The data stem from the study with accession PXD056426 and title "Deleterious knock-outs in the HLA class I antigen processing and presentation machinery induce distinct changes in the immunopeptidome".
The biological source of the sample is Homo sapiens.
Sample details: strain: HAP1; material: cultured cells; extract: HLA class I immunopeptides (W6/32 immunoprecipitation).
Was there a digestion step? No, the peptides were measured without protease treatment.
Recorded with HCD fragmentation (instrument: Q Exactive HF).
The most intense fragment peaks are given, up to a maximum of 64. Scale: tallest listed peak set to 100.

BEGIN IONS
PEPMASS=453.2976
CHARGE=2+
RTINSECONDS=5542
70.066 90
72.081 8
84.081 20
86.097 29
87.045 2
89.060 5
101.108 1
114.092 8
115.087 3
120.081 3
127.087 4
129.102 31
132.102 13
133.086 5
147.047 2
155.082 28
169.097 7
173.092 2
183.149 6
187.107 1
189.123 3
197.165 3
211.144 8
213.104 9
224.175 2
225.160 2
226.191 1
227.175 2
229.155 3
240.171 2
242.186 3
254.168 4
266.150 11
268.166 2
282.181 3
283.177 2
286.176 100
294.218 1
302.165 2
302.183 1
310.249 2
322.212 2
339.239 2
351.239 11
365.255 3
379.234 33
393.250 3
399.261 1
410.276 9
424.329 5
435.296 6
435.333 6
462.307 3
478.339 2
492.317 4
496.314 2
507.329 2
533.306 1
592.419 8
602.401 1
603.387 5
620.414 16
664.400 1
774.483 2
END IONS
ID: KLPAPLPGL, confident, 99%
PTMs: none
Elemental formula: C44H76N10O10
Error: +6.7 ppm
Intensity explained: 77%
Bonds covered: 7 of 8
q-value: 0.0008
Source protein: Nuclear pore complex protein Nup93 (NUP93, Q8N1F7)
Taxon: Homo sapiens
Observed mass: 904.581 Da
Order not shown by the fragments: K1-L2
Fragment annotation: 70.066 (P immonium) | 84.081 (K-NH3 immonium) | 86.097 (L/I immonium) | 101.108 (a1+) | 114.092 (y1-H2O+) | 127.087 (internal-PG-CO) | 132.102 (y1+) | 155.082 (internal-PG) | 169.097 (internal-PA) | 183.149 (internal-LP-CO) | 189.123 (y2+) | 211.144 (internal-LP) | 224.175 (b2-H2O+) | 225.160 (b2-NH3+) | 242.186 (b2+) | 254.168 (b5++) | 266.150 (internal-PAP) | 268.166 (y3-H2O+) | 282.181 (internal-LPA) | 286.176 (y3+) | 322.212 (b3-NH3+) | 339.239 (b3+) | 379.234 (b8-NH3++) | 393.250 (b4-NH3+) | 399.261 (y4+) | 410.276 (b4+) | 496.314 (y5+) | 507.329 (b5+) | 533.306 (internal-PAPLPG) | 592.419 (a6+) | 602.401 (b6-H2O+) | 603.387 (b6-NH3+) | 620.414 (b6+) | 664.400 (y7+) | 774.483 (b8+)